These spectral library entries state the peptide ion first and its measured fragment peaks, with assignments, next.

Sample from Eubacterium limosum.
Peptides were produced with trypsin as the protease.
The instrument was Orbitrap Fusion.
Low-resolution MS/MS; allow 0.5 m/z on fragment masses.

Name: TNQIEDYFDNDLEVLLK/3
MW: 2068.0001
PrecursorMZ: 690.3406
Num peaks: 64
260.49 13
373.41 15 y3
458.18 12
472.38 29 y4
473.26 8 y4 iso1
506.32 21 b8^2
536.53 9
577.65 10
586.30 30 b5
587.32 12 b5 iso1
588.28 9
595.38 16
601.45 39 y5
602.47 21
603.53 37 y10^2
612.45 9
622.40 9
624.14 12
624.84 9
629.86 11
637.47 19
652.72 12
655.09 23
655.95 18
669.94 33
671.31 8
672.19 42
673.23 32
678.91 41
679.86 15
681.27 23
682.17 29
714.49 21 y6
715.54 20
716.47 8
726.11 10
734.96 17 b12^2
742.62 33 y12^2
744.34 16
770.40 18
790.78 15
798.99 11
799.70 18 b13^2
806.57 11
807.69 15
827.81 8
829.63 28 y7
846.49 8
847.50 10
849.16 100 b14^2
864.35 58 b7
896.88 16
905.32 45 b15^2
906.02 49
943.61 17 y8
944.79 13
953.26 21
962.23 75 b16^2
963.13 11
1012.58 12
1058.65 23 y9
1060.71 12
1126.52 8 b9
1356.73 9
Estimated probability: 0.99

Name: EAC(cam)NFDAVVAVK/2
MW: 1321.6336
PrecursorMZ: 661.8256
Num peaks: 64
237.07 17
246.21 16 y2
265.15 12
275.16 7
317.20 61 y3
318.22 7
343.12 20 b3-H2O
361.12 7 b3
412.25 10
416.29 76 y4
417.27 11 y4 iso1
457.14 14 b4-H2O
515.34 23 y5
516.40 6 y5 iso1
529.36 8
553.16 12
553.82 7
561.93 82 y10^2
576.25 10
577.22 6
586.40 23 y6
587.28 7 y6 iso1
598.83 6
604.21 80 b5-H2O
605.20 31 b5-H2O iso1
622.22 10 b5
626.31 10
627.22 9
634.97 6
635.98 15
643.57 12
644.44 45
652.67 68 precursor-H2O^2
653.35 37
701.43 100 y7
702.34 39 y7 iso1
719.24 11 b6-H2O
747.38 12
790.23 28 b7-H2O
791.26 13
848.45 44 y8
849.46 19 y8 iso1
872.25 9
889.30 49 b8-H2O
890.28 29
907.30 10 b8
910.40 17
911.42 9
962.46 41 y9
963.50 21 y9 iso1
971.37 8
988.32 48
989.37 20
1006.41 13 b9
1057.42 41
1058.42 30
1059.35 38
1060.36 19
1122.47 9 y10
1141.41 9
1158.41 51
1159.44 29
1176.45 18 b11
1177.44 9 b11 iso1
Estimated probability: 0.99

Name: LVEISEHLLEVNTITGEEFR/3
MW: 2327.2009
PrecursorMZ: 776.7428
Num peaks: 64
322.13 14 y2
430.23 8
451.25 11 y3
467.67 10
574.90 17
580.28 14 y4
582.43 21 b10^2
583.16 10 y10^2
631.99 27 b11^2
637.28 84 y5
638.32 25 y5 iso1
639.18 7
675.05 7
688.67 19
689.58 11
700.30 11
730.54 44 b13-H2O^2
731.48 13
738.36 100 y6
739.45 94
740.49 27
741.65 12
752.55 8 y13-NH3^2
756.12 14
756.92 7
759.11 10
764.84 40
765.48 37
770.71 10 precursor-H2O^3
787.05 47 b14-H2O^2
788.00 20
796.04 26 b14^2
796.95 17
837.65 25 b15-H2O^2
838.50 11
846.62 91 b15^2
847.46 27
851.35 34 y7
852.36 14 y7 iso1
866.13 16 b16-H2O^2
875.06 10 b16^2
929.59 8
939.37 8 b17^2
940.04 17
952.40 18 y8
995.02 10 b18-H2O^2
1004.23 26 b18^2
1005.10 9
1034.51 12 b9
1035.48 8 b9 iso1
1048.45 17 y9-H2O
1049.62 29
1050.56 16
1066.52 12 y9
1067.40 7 y9 iso1
1068.73 9 b19-H2O^2
1077.70 21 b19^2
1078.50 9
1163.51 24 b10
1164.44 13 b10 iso1
1165.57 7 y10
1262.66 23 b11
1263.66 17 b11 iso1
1376.60 7 b12
Estimated probability: 0.99